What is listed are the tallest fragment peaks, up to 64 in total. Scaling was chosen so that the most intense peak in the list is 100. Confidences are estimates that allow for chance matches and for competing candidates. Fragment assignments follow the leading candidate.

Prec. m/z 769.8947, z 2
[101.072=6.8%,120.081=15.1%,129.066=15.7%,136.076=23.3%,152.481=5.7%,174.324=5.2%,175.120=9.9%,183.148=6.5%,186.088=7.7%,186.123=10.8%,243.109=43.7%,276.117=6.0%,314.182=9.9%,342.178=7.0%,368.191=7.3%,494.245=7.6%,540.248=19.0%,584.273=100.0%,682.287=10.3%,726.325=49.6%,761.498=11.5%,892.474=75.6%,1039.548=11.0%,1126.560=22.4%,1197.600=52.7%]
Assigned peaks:
m/z 175.120: y1
m/z 892.474: y7
m/z 1039.548: y8
m/z 1126.560: y9
m/z 1197.600: y10
m/z 129.066: b2
m/z 243.109: b3
m/z 342.178: b4
m/z 101.072: a2
m/z 314.182: a4
m/z 186.088: int AN
m/z 120.081: immonium F
Likeliest peptide: GANVASFPLFTQMR (0.99)
Mods: none
Elemental formula: C69H107N19O19S
Intensity explained: 51%
Cleavages seen: 7 of 13
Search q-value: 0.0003
Protein: HAMP domain-containing protein (HMPREF9195_01860, A0AA87TEF3)
Measured neutral mass: 1537.775 Da
Order taken from the database: G1-A2, P8-M13

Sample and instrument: Conditions of this sample: material: cell pellet. The sample was digested using trypsin. Source instrument: Q Exactive.